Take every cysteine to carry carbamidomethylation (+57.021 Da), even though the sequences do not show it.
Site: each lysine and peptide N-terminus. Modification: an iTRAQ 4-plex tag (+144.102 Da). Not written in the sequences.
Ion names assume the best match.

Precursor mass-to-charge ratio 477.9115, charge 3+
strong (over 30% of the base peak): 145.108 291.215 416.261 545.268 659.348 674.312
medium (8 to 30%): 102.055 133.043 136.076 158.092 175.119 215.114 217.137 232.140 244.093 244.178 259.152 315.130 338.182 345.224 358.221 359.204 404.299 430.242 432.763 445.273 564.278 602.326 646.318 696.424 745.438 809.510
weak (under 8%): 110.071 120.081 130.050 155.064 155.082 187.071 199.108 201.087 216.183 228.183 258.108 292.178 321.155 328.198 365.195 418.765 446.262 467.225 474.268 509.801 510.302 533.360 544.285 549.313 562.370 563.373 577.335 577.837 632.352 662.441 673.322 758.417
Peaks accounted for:
- y1 +R, 175.119
- y2 +G, 232.140
- y3 +L, 345.224
- y4 +A, 416.261
- y6 +GE, 602.326
- y7 +G, 659.348
- y8 +V, 758.417
- b1 +V, 244.178
- b2 +N[+0.9840], 359.204
- b3 +A, 430.242
- b4 +D, 545.268
- b5 +E, 674.312
- y1-NH3, 158.092
- y2-NH3, 215.114
- y3-NH3, 328.198
- a1, 216.183
- a5, 646.318
- int(N[+0.9840]A), 187.071
- int(EA), 201.087
- int(GGE), 244.093
- int(GEA), 258.108
- int(GGEA), 315.130
- immonium E, 102.055
- cleaved tag, 145.108
Best hit: VN[+0.9840]ADEVGGEALGR 98%
PTMs: deamidation on N2
Calculated mass: 1430.7123 Da
Matched intensity: 61%
Cleavages seen: 11 of 12

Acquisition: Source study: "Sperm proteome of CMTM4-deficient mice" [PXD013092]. The sample was sourced from Mus musculus. The proteins were cleaved with trypsin. Mass spectrometer used: Q Exactive.